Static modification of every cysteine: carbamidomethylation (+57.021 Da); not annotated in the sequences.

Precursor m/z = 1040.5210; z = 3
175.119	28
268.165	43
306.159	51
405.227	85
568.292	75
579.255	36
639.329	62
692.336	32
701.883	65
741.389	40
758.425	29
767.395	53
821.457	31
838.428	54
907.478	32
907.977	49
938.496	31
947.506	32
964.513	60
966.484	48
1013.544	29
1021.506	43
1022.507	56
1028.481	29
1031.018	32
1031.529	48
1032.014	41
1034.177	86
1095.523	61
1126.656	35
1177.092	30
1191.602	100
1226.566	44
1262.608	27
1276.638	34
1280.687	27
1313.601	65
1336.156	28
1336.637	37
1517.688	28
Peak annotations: 405.23 -> y3; 568.29 -> y4; 1313.60 -> y11; 701.88 -> b13++; 639.33 -> y5; 1095.52 -> y9; 838.43 -> y7; 767.40 -> y6; 306.16 -> y2; 966.48 -> y8; 1226.57 -> y10; 1126.66 -> b11; 1276.64 -> b24++; 947.51 -> b18++; 938.50 -> b18-H2O++; 1177.09 -> b22++; 758.43 -> b14++; 1517.69 -> y13; 175.12 -> y1
Best candidate: LVQSLSKADALFELSGFSMEQAQAYVMR, probability 99%
Modified residues: none
Elemental formula: C138H219N35O43S2
Calculated mass: 3118.5467 Da
Precursor error: -1.8 ppm
Matched intensity: 50%
Bonds covered: 15 of 27
Order not shown by the fragments: L1-L11, F12-E13, G16-F17

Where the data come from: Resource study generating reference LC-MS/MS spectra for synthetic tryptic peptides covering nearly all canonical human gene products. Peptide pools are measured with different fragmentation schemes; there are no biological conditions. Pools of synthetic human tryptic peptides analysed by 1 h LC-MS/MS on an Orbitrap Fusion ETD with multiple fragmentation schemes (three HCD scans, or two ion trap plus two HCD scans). The sample: run type: standard. Fragmentation used: HCD. No biological sample was used; the peptides were synthesised.